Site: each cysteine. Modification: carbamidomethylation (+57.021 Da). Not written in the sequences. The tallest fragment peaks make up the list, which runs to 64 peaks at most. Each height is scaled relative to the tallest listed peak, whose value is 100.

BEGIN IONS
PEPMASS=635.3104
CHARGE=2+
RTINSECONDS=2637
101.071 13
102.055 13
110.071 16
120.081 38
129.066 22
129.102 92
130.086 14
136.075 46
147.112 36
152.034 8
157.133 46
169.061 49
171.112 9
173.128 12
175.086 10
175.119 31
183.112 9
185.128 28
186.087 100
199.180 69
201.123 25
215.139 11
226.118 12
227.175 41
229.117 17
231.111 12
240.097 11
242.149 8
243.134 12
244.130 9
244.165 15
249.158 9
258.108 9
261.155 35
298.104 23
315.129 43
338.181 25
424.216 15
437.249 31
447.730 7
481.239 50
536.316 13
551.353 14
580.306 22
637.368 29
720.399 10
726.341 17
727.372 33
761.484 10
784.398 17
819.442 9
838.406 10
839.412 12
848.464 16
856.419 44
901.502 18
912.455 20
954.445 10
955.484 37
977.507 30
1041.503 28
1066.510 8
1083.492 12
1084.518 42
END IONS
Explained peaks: 147.112 y1 +K; 261.155 y2 +N; 424.216 y3 +Y; 481.239 y4 +G; 580.306 y5 +V; 727.372 y6 +F; 856.419 y7 +E; 955.484 y8 +V; 1084.518 y9 +E; 186.087 b2 +GQ; 315.129 b3 +E; 129.102 y1-H2O; 130.086 y1-NH3; 244.130 y2-NH3; 838.406 y7-H2O; 1066.510 y9-H2O; 169.061 b2-NH3; 298.104 b3-NH3; 201.123 int(EV-CO); 229.117 int(EV); 240.097 int(QE-H2O); 258.108 int(QE); 101.071 immonium Q; 102.055 immonium E; 120.081 immonium F; 136.075 immonium Y
Peptide: GQEVEFVGYNK, almost certain, 99%
Modifications: none
Monoisotopic mass: 1268.6037 Da
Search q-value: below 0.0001
Precursor neutral mass: 1268.606 Da
Stretches of unproven order: G1-Q2
Likely co-fragmented peptide: ILEQM[Oxidation]TVVYR, charge 2, m/z 634.34; its peaks: 175.119 y1; 227.175 b2; 338.181 y2; 437.249 y3; 536.316 y4; 637.368 y5; 784.398 y6; 912.455 y7; 1041.503 y8

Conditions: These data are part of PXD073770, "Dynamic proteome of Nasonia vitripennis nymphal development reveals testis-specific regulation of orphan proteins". This one is from Nasonia vitripennis. enzyme=trypsin. The instrument used was Q Exactive HF.